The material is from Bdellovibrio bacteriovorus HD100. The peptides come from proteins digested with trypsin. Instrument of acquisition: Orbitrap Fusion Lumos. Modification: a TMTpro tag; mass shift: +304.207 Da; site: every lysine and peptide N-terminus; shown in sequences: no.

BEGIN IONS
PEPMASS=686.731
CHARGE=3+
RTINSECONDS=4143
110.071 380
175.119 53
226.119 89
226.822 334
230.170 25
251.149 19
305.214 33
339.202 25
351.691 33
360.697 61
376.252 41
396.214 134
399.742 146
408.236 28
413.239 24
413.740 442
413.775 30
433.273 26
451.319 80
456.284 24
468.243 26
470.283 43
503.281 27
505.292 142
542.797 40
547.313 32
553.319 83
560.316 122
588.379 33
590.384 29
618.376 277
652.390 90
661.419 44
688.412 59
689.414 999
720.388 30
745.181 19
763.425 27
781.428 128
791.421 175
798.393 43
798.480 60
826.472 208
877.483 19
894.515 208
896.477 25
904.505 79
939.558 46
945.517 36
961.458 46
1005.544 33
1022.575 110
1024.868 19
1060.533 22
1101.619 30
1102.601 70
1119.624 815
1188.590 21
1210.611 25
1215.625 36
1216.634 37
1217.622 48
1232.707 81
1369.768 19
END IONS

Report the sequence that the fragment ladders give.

From precursor m/z 686.731 and charge 3+, the neutral mass comes to 2057.171 Da.

In the y series, reading runs from the C-terminus and begins at water plus a proton (19.018):
y1 175.119: +156.101 = R
y ion 553.319: +378.200 = a gap, left open
y ion 652.390: +99.071 = V
y ion 781.428: +129.038 = E
y ion 894.515: +113.087 = L/I
y ion 1022.575: +128.060 = Q
y ion 1119.624: +97.049 = P
y ion 1232.707: +113.083 = L/I
y ion 1369.768: +137.061 = H
Gap from the last y ion to MH+: 688.41 = a gap, left open

The b series is read from the N-terminus and starts from a proton (1.007):
b1 376.252: +375.245 = A with the terminal +304.21
b2 505.292: +129.040 = E
b3 618.376: +113.084 = L/I
b4 689.414: +71.038 = A
b5 826.472: +137.058 = H
b6 939.558: +113.086 = L/I

These singly charged ions give only part of the sequence: AELAHLPQLEV[gap 378.200]R. I and L are not distinguished.

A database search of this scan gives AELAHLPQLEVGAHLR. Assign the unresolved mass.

GAHL accounts for the 378.200 gap (calc. 378.202).
Its calculated mass is 2057.171 Da, and the precursor gives 2057.171.

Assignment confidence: 0.99
Fragment matches:
689.414 → b4+
1119.624 → y10+
413.740 → b5++
110.071 → H immonium
618.376 → b3+
826.472 → b5+
894.515 → y8+
505.292 → b2+
781.428 → y7+
560.316 → y10++
1022.575 → y9+
652.390 → y6+
226.119 → internal PQ
553.319 → y5+
1232.707 → y11+
1102.601 → y10-NH3+
798.480 → a5+
175.119 → y1+
939.558 → b6+
661.419 → a4+
470.283 → b6++
376.252 → b1+
1005.544 → y9-NH3+
305.214 → tag ion
1101.619 → y10-H2O+
590.384 → a3+
408.236 → y3-NH3+
763.425 → y7-H2O+
503.281 → y9-NH3++
468.243 → internal PQLE
339.202 → internal LPQ
1369.768 → y12+
877.483 → y8-NH3+
251.149 → internal HL